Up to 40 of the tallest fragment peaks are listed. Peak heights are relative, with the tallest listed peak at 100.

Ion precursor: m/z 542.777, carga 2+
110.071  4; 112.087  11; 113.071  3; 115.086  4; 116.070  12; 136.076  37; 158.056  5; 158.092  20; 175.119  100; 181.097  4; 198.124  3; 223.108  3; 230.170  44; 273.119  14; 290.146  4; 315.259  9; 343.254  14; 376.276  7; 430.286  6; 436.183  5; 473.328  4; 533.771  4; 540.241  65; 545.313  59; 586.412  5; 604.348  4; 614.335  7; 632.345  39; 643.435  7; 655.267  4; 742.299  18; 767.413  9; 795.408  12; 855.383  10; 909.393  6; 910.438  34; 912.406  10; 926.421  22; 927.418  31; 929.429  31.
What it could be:
#1 (tmt)-LSDSYDR	near certain, 99%
Modifications: a TMT 6/10/11-plex tag on the N-terminus
Elemental formula: C43[13C]4H74N11[15N]O17
Bonds covered: 6 of 6
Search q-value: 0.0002
Residues whose order the peaks leave open: none
Explained peaks: 112.087 [imm R-NH3] | 136.076 [imm Y] | 158.092 [y1-NH3] | 175.119 [y1] | 230.170 [cleaved tag] | 273.119 [y2-NH3] | 290.146 [y2] | 315.259 [a1] | 343.254 [b1] | 430.286 [b2] | 436.183 [y3-NH3] | 533.771 [precursor-H2O++] | 540.241 [y4] | 545.313 [b3] | 604.348 [a4] | 614.335 [b4-H2O] | 632.345 [b4] | 655.267 [y5] | 742.299 [y6] | 767.413 [a5] | 795.408 [b5] | 910.438 [b6]

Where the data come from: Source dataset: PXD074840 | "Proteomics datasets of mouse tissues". The biological source of the sample is Mus musculus. Conditions of this sample: strain: C57BL/6N; sex: male and female mixed in TMT set. Digested with trypsin. Setup: Orbitrap Exploris 240, HCD.